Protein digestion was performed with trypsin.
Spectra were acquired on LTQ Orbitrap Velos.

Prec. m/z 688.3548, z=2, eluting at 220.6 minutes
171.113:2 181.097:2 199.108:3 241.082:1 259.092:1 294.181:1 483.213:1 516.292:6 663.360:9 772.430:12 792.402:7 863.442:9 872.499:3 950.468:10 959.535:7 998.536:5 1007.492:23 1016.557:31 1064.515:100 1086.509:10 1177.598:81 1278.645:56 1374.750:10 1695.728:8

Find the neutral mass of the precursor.
1374.695 Da. Working: subtract the proton mass 1.00728 from the m/z, then multiply by 2.

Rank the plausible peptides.
PTLGGSAEFPFPR (high)

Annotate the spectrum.
  171.113 a(2)
  181.097 b(2)-H2O
  199.108 b(2)
  294.181 b(3)-H2O
  516.292 y(4)
  663.360 y(5)
  792.402 y(6)
  863.442 y(7)
  950.468 y(8)
  1007.492 y(9)
  1064.515 y(10)
  1177.598 y(11)
  1278.645 y(12)

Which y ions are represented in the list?
y4, y5, y6, y7, y8, y9, y10, y11 and y12.

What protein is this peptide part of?
Lipoxygenase (LOC112292633, A9U1H4), residues 274 to 286.

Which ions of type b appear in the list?
b2.